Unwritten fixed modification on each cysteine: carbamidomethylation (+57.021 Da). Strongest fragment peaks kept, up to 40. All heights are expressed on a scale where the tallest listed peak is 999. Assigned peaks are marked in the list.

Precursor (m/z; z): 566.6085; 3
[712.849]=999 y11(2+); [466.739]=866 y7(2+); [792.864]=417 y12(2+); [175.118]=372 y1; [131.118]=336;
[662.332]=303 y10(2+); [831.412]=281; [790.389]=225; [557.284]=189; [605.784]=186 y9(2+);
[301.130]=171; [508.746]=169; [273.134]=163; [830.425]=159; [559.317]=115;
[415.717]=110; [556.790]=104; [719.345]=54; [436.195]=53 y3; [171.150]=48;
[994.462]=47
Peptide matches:
- LCTIYDKRPDTCR [0.99]
Chemical formula: C70H116N22O23S2; Calculated monoisotopic mass: 1696.8025 Da; Mass error: +0.7 ppm; Matched intensity: 60%; Cleavages seen: 7 of 12; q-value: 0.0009; Taxon: Pseudomonas putida; Precursor neutral mass: 1696.804 Da; Residues whose order the peaks leave open: Y5-D6, K7-D10, T11-C12

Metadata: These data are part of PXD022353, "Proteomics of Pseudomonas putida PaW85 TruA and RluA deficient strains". The analysed material came from Pseudomonas putida KT2440. The sample: strain: PaW85 (KT2440 isogenic); material: whole cells; genotype: rluA deletion; medium: M9 glucose + casamino acids; time: mid-log phase. Proteolysis: trypsin. The data come from LTQ Orbitrap XL.